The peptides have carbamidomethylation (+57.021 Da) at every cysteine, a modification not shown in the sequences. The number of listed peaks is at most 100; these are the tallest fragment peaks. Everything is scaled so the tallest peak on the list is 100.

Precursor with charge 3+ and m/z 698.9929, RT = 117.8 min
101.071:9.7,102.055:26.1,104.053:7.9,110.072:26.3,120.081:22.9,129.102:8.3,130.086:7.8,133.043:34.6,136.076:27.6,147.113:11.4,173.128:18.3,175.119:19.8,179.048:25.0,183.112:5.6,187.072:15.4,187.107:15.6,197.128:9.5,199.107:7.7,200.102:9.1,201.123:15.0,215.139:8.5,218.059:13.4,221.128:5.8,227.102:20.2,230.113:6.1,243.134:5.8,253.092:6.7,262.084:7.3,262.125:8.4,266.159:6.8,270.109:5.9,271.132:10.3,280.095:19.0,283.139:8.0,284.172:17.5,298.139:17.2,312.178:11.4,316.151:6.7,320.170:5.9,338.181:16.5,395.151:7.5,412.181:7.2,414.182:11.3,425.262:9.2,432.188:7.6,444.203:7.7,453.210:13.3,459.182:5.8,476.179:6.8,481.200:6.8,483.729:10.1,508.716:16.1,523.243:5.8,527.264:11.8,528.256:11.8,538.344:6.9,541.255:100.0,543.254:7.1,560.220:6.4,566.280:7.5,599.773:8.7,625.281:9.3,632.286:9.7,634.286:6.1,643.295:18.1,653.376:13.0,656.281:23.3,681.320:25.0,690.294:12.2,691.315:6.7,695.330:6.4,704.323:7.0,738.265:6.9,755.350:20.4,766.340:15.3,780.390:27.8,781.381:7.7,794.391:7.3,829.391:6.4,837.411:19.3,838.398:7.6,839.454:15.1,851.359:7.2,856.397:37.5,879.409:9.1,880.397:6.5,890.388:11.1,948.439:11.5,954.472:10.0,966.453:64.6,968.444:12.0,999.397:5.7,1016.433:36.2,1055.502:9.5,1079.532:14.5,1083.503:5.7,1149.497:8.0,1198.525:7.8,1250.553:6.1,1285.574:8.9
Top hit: SLHDLDVGEICTVDPCHK - confident
Modifications: only the fixed ones
Formula: C87H139N25O31S2
Error: +2.8 ppm
Explained intensity: 55%
From protein: Negative elongation factor B (NELFB, Q8WX92)
Residues: 244-261
Organism: Homo sapiens
Order not shown by the fragments: S1-L2, L5-D6
Peak assignments:
y_1	147.113
y_2	284.172
y_3	444.203
y_4	541.255
y_4(2+)	271.132
y_5	656.281
y_6	755.350
y_7	856.397
y_8	1016.433
y_8(2+)	508.716
y_16(3+)	632.286
b_2	201.123
b_3	338.181
b_4	453.210
b_6	681.320
b_7	780.390
b_8	837.411
b_9	966.453
b_9(2+)	483.729
b_10	1079.532
y_1-H2O	129.102
y_1-NH3	130.086
y_2-H2O	266.159
y_4-H2O	523.243
y_8-NH3	999.397
b_2-H2O	183.112
b_3-H2O	320.170
b_9-H2O	948.439
a_2	173.128
internal GE	187.072
internal EI-CO	215.139
internal EI	243.134
internal HD	253.092
internal CT	262.084
internal TVD-H2O	298.139
internal TVD	316.151
internal PCH	395.151
internal CTVD	476.179
internal HDLD	481.200
E immonium	102.055
H immonium	110.072
C(cam) immonium	133.043

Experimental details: The analysed material came from Homo sapiens. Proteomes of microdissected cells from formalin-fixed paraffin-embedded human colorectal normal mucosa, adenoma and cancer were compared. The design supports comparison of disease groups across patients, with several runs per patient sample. Sample details: material: colorectal tissue, microdissected cells (FFPE); clinical group: adenoma. Frag. method: HCD.